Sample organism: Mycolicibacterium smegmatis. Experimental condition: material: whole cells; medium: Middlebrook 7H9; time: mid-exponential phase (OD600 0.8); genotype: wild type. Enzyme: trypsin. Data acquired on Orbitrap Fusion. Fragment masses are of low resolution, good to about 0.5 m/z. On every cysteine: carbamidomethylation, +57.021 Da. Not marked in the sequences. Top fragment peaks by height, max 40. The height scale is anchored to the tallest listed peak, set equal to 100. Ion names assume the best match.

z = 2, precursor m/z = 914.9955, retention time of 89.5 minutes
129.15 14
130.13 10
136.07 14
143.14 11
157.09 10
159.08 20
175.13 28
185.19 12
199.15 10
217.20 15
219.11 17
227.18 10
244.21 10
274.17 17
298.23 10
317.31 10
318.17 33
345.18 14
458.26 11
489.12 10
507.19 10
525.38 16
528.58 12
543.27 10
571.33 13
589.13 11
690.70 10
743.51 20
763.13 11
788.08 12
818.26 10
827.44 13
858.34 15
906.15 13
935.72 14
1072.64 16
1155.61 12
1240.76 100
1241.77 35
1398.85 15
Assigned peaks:
| m/z | ion |
|---|---|
| 175.13 | y1 +R |
| 345.18 | y3 +GL |
| 743.51 | y7 |
| 1072.64 | y10 +TID |
| 1240.76 | y12 +PA |
| 1398.85 | y14 +GT |
| 318.17 | b3 +IGM(+15.99) |
| 157.09 | y1-H2O |
| 571.33 | b6-H2O |
| 143.14 | a2 |
| 906.15 | precursor-H2O++ |
| 1241.77 | y12 iso1 |
ID: IGM(+15.99)LGTPATIDVVAEGLR [90%]
Molecular formula: C79H137N21O26S
Theoretical neutral mass: 1827.9764 Da
Precursor mass error: +0.0 ppm
From protein: pyridoxal kinase (MSMEG_0464, A0QPP0)
Species: Mycolicibacterium smegmatis
Stretches of unproven order: I1-M3, G5-T6, P7-A8, T9-D11, V12-E15, G16-L17